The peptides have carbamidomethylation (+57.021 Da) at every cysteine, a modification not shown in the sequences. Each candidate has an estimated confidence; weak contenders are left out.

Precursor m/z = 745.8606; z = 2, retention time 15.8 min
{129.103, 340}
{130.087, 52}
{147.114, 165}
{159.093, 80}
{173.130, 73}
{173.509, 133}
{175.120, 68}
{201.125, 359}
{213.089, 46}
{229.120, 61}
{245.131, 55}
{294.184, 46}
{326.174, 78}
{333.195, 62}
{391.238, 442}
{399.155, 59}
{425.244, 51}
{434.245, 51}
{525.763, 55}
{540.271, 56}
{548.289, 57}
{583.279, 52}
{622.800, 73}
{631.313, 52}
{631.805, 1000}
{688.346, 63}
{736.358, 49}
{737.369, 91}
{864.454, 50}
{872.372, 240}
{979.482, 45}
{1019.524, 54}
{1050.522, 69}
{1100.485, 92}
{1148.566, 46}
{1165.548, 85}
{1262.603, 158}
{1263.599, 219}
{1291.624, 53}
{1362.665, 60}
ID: DLPN(deam)ADKETDPFK
Certainty: 99%
Formula: C65H99N15O25
Calculated mass: 1489.6937 Da
Intensity explained: 75%
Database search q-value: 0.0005
Protein match: Homocysteine/cysteine synthase (MET17, P06106)
Protein positions: 351-363
Species: Saccharomyces cerevisiae
Observed mass: 1489.707 Da
Peaks accounted for: y1+ at 147.11, y2+ at 294.18, y3+ at 391.24, y6+ at 736.36, y7+ at 864.45, y8+ at 979.48, y9+ at 1050.52, y9++ at 525.76, y10+ at 1165.55, y10++ at 583.28, y11+ at 1262.60, y11++ at 631.81, y12++ at 688.35, b2+ at 229.12, b3+ at 326.17, b10+ at 1100.49, y1-H2O+ at 129.10, y1-NH3+ at 130.09, y11-H2O++ at 622.80, a2+ at 201.13, int(PN(deam)) at 213.09, int(PF) at 245.13, int(PN(deam)AD) at 399.16, y11+ iso1 at 1263.60

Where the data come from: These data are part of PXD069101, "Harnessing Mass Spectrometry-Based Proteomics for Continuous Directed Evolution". Species: Saccharomyces cerevisiae. Sample conditions: method: nano C18 LC, Orbitrap Fusion DDA, label-free. The sample was digested using trypsin. Fragmentation = HCD.